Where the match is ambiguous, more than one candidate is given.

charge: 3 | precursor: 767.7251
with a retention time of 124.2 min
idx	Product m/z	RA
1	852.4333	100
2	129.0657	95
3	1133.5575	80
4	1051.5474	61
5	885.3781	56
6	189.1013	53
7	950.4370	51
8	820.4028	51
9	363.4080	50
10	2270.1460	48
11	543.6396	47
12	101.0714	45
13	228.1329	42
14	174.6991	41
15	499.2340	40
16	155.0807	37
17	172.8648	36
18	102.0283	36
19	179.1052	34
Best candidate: AGAGGGGAVTLQEVALETGEEKEK
Confidence in the match: 90%
Modified residues: none
Elemental formula: C96H161N27O38
Theoretical neutral mass: 2300.1496 Da
Precursor error: +1.7 ppm
Bonds covered: 6 of 23
Observed mass: 2300.153 Da
Residues the ladder does not order: A1-G2, G4-A8, T10-V14, A15-E17, T18-K24
Fragment annotation:
852.43  y15++
129.07  b2
1133.56  y10
1051.55  y21++
820.40  y7
101.07  a2
228.13  GAV internal
499.23  b8

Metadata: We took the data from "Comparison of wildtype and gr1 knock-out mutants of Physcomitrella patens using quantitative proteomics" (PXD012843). The sample was prepared from Physcomitrium patens. The sample: material: protonema; treatment: low light; mixed genotypes: wild type background (plastid roGFP2 sensor line) and gr1 knockout. Proteins were cut into peptides with trypsin. MS2 spectra: HCD, acquired on Q Exactive.